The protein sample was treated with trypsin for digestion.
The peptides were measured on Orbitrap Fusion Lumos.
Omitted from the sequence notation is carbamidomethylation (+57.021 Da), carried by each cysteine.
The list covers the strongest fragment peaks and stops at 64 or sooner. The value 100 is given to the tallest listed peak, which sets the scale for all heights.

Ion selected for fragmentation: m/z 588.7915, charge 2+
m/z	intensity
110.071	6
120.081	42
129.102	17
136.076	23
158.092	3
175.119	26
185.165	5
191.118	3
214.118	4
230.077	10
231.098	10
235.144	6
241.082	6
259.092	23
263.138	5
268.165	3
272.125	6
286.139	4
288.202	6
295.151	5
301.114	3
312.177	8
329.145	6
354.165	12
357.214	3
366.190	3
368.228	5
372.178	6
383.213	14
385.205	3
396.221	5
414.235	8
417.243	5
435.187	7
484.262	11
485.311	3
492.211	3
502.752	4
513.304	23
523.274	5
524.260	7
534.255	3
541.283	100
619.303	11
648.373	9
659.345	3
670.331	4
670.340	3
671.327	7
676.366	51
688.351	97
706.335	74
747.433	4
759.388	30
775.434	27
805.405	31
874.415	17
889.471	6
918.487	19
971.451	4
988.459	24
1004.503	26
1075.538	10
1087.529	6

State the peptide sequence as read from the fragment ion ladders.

The precursor sits at m/z 588.7915 with charge 2+, so the neutral mass is 1175.568 Da.

With water plus a proton (19.018) as the starting point, the y ladder from the C-terminus reads:
y1 175.119: +156.101 = R
y2 288.202: +113.083 = L/I
y3 417.243: +129.041 = E
y5 619.303: +202.060 = tentatively A + M, or D + S, order unknown
y6 706.335: +87.032 = S
y7 805.405: +99.070 = V
y8 918.487: +113.082 = L/I
Whole peptide (MH+) minus the last y ion: 258.09 = tentatively E + E

b-ion ladder, read starting at the N-terminus, from a single proton (1.007):
b2 259.092: +258.085 = tentatively E + E
b3 372.178: +113.086 = L/I

From these steps alone: [gap 258.085]LVS[gap 202.060]ELR. L stands for leucine or isoleucine, which have the same mass.

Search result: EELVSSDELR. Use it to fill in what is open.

EE accounts for the 258.085 gap (calc. 258.085).
SD accounts for the 202.060 gap (calc. 202.059).
Peptide mass: 1175.567 Da (calculated).

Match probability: 99%
Ion assignments: y_6 at 706.335; y_7 at 805.405; y_1 at 175.119; b_2 at 259.092; y_8 at 918.487; b_3-H2O at 354.165; y_5 at 619.303; a_2 at 231.098; b_3 at 372.178; b_2-H2O at 241.082; y_2 at 288.202; y_3 at 417.243; y_1-NH3 at 158.092